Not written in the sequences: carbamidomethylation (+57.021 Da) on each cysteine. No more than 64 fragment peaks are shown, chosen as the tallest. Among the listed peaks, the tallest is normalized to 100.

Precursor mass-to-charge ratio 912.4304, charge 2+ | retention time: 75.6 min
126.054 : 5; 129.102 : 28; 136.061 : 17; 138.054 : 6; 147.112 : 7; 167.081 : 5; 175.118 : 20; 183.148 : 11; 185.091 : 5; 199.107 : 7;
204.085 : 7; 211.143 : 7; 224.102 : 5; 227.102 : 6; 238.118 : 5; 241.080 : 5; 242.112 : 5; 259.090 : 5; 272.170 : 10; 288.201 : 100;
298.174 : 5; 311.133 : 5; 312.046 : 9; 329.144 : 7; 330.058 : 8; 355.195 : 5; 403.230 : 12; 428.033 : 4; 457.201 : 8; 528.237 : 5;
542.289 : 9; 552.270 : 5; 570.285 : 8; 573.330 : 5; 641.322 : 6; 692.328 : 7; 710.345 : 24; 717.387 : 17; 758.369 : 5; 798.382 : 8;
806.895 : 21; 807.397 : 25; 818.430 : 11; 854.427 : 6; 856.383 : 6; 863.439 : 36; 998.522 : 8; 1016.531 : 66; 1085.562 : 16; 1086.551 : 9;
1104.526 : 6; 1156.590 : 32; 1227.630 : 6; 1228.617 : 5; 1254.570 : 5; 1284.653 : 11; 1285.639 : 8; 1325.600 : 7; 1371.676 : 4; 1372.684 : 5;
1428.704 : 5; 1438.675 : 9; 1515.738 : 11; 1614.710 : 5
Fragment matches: y(2)+ 288.201, y(10)+ 1016.531, parent-H3PO4++ 863.439, y(12)-H3PO4+ 1156.590, b(10)-H3PO4+ 807.397, b(9)-H3PO4+ 710.345, y(18)-H3PO4++ 806.895, y(1)+ 175.118, y(7)+ 717.387, y(11)-H3PO4+ 1085.562, y(3)+ 403.230, y(8)+ 818.430, y(17)-H3PO4+ 1515.738, a(2)+ 183.148, y(14)-H3PO4+ 1284.653, a(7)+ 542.289, b(17)-H3PO4+ 1438.675, b(7)+ 570.285, int PSGSGA 457.201, y(10)-H2O+ 998.522, b(2)+ 211.143, y(13)+ 1325.600, int PSGS 329.144, int PT 199.107, b(8)+ 641.322, y(13)-H3PO4+ 1227.630, int PS-H2O 167.081, int PS 185.091, y(17)-H3PO4++ 758.369, b(4)+ 355.195, y(5)+ 573.330, y(12)+ 1254.570, int PSG-H2O 224.102, b(3)+ 298.174, y(16)-H3PO4+ 1428.704, int PSG 242.112, y(15)-H3PO4+ iso1 1372.684, b(7)-H2O+ 552.270, y(15)-H3PO4+ 1371.676
Sequence: LPSGSGAAS[Phospho]PTTGSAVDIR (0.99)
Formula: C72H123N22O31P
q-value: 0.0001
From protein: AHNAK nucleoprotein (Ahnak, A0ABK0LFP9)
Protein's organism: Rattus norvegicus
Stretches of unproven order: L1-P2, S5-G6, P10-T11, G13-S14, A15-V16

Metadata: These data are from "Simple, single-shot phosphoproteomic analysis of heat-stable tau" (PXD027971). Species in the dataset: Macaca mulatta and Rattus norvegicus. The protease used was trypsin. Mass spectrometer used: Q Exactive.